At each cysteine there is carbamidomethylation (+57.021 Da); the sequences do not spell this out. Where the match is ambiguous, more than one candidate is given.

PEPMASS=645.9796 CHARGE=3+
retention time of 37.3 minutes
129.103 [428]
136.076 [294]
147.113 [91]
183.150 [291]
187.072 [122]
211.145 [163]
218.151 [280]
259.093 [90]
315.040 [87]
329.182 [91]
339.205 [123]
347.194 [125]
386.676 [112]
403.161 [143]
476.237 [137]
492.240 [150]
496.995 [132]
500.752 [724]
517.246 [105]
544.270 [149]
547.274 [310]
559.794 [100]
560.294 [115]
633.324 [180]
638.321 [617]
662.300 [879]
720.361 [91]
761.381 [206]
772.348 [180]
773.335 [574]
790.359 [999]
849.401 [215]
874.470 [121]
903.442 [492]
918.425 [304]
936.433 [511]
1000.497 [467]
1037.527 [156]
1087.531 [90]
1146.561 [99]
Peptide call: LKEEYGESPLQDAEEAK - confident
Elemental formula: C83H130N20O33; Calculated mass: 1934.9109 Da; Share of listed intensity explained: 82%; Source protein: Dual specificity protein phosphatase 22 (DUSP22, Q9NRW4); Protein positions: 150-166
Identified fragments:
129.103 [428] y1-H2O
136.076 [294] Imm-Y
147.113 [91] y1
183.150 [291] int(PL-CO)
187.072 [122] int(GE)
211.145 [163] int(PL)
218.151 [280] y2
259.093 [90] int(EE)
315.040 [87] ?
329.182 [91] y3-H2O
339.205 [123] int(PLQ)
347.194 [125] y3
386.676 [112] y7-H2O++
403.161 [143] ?
476.237 [137] y4
492.240 [150] y9-NH3++
496.995 [132] ?
500.752 [724] y9++
517.246 [105] b9++
544.270 [149] y10++
547.274 [310] y5
559.794 [100] ?
560.294 [115] ?
633.324 [180] ?
638.321 [617] ?
662.300 [879] y6
720.361 [91] b6
761.381 [206] ?
772.348 [180] y7-H2O
773.335 [574] y7-NH3
790.359 [999] y7
849.401 [215] b7
874.470 [121] ?
903.442 [492] y8
918.425 [304] b8-H2O
936.433 [511] b8
1000.497 [467] y9
1037.527 [156] ?
1087.531 [90] y10
1146.561 [99] b10

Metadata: Sample from Homo sapiens. Fragmented by HCD.